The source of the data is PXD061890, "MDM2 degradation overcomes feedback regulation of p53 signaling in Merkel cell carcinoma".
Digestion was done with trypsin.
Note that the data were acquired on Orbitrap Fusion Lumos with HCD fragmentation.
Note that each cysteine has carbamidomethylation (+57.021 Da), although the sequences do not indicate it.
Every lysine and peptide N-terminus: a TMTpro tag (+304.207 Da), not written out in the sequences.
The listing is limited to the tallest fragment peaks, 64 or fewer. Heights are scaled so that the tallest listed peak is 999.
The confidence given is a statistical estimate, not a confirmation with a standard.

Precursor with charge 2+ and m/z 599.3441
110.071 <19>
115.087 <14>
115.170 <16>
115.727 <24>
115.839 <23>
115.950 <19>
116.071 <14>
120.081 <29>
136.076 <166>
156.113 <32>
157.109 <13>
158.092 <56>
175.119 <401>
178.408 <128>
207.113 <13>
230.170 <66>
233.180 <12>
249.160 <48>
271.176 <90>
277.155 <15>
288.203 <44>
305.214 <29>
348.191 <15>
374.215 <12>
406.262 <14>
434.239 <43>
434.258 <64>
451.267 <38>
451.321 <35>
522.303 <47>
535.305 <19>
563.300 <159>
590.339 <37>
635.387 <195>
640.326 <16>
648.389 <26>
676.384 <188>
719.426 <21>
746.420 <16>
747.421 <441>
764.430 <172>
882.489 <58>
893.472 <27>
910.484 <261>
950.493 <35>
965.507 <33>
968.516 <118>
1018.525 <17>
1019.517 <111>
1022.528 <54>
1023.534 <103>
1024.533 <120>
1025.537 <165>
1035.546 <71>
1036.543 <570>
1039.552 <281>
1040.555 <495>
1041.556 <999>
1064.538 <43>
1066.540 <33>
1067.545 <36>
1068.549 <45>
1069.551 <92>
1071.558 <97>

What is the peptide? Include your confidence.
{"EELAYLR": "99%"}

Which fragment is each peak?
136.08 (imm(Y)), 157.11 (y1-H2O), 158.09 (y1-NH3), 175.12 (y1), 271.18 (y2-NH3), 288.20 (y2), 305.21 (tag ion), 348.19 (int. LAY), 406.26 (a1), 434.24 (y3-NH3), 434.26 (b1), 451.27 (y3), 522.30 (y4), 535.31 (a2), 563.30 (b2), 590.34 (prec-H2O^2), 635.39 (y5), 648.39 (a3), 676.38 (b3), 719.43 (a4), 746.42 (y6-H2O), 747.42 (b4), 764.43 (y6), 882.49 (a5), 910.48 (b5)

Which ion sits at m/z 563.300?
That peak, m/z 563.300, is b2: the first 2 residues (EE), charge 1+.